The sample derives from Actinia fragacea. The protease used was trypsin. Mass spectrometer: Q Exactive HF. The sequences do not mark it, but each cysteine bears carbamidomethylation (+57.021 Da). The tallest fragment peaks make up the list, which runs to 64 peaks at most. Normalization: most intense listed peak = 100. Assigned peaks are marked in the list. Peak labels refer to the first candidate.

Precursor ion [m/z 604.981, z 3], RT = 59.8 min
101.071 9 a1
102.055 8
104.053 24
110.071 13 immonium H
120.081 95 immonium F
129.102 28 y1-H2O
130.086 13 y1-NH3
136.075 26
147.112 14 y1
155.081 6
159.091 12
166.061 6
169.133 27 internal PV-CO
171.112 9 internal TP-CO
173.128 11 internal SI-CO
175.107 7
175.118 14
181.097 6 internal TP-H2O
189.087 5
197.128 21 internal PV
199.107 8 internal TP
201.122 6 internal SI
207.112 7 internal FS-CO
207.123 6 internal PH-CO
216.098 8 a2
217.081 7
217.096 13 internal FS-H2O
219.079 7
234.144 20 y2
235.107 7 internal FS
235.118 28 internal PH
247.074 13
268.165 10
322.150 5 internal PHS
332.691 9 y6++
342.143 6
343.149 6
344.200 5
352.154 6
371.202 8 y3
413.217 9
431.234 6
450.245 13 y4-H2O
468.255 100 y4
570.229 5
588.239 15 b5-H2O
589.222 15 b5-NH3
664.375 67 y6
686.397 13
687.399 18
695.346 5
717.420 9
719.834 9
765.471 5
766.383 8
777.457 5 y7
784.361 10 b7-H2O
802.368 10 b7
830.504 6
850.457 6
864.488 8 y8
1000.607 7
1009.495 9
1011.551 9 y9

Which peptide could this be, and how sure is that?
QDFNTPVFSIPVPHSK
Conf.: firm

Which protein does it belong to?
Eukaryotic translation initiation factor 3 subunit I (LOC116295922, A0A6P8I4L7, Actinia tenebrosa), residues 129 to 144.

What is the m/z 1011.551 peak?
The signal at m/z 1011.551 is annotated y9: the last 9 residues (FSIPVPHSK), charge 1+.

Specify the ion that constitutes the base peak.
m/z 468.255 is identified as y4, representing the last 4 residues (PHSK), charge 1+.